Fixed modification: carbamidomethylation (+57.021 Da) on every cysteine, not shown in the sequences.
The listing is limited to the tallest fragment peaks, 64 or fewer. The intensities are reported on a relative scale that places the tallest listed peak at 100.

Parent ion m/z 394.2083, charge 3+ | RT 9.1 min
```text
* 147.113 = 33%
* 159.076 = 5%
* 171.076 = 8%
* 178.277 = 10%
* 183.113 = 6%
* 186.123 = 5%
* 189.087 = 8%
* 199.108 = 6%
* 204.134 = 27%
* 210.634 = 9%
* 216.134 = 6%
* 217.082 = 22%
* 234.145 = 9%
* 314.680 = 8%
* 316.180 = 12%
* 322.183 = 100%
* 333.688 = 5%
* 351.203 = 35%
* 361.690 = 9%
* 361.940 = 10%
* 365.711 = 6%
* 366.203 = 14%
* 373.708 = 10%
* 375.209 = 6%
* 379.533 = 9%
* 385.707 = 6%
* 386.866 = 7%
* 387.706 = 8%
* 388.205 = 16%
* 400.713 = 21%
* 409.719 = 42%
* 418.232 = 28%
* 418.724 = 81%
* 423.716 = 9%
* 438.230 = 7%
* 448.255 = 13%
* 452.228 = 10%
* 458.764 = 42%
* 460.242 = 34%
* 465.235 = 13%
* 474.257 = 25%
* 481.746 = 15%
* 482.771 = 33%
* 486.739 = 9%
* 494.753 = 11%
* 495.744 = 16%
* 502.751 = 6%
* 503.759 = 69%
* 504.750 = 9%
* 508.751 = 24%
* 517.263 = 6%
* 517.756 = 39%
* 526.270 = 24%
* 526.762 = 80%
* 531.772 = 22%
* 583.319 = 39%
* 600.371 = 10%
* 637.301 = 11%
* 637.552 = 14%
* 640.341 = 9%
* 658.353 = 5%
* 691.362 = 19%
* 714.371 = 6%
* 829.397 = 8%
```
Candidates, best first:
* TDVRRMSTSK 0.99
PTMs: none | Monoisotopic mass: 1179.6030 Da | Explained intensity: 32% | Backbone bonds with an ion: 5 of 9 | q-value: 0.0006 | Organism: Homo sapiens | Precursor neutral mass: 1179.603 Da | Order not shown by the fragments: T1-D2, V3-R5, M6-S7
Fragment annotation:
147.113 → y(1)
189.087 → a(2)
216.134 → y(2)-H2O
217.082 → b(2)
234.145 → y(2)
314.680 → b(5) 2+
322.183 → y(8) 3+
388.205 → p-H2O 3+
423.716 → b(7) 2+
465.235 → b(8)-H2O 2+
474.257 → y(8)-NH3 2+
482.771 → y(8) 2+
508.751 → b(9)-H2O 2+
517.756 → b(9) 2+
531.772 → y(9)-NH3 2+
691.362 → y(6)-H2O
829.397 → b(7)-NH3

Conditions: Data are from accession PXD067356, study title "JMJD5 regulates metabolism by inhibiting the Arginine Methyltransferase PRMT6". The study covers Homo sapiens and Mus musculus. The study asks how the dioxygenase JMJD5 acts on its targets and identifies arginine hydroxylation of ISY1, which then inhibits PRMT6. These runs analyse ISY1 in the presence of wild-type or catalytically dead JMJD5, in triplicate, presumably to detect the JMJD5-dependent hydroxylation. Sample conditions: genotype: JMJD5 catalytically dead mutant. The peptides result from digestion with trypsin. Instrument = Orbitrap Fusion Lumos; fragmentation = HCD.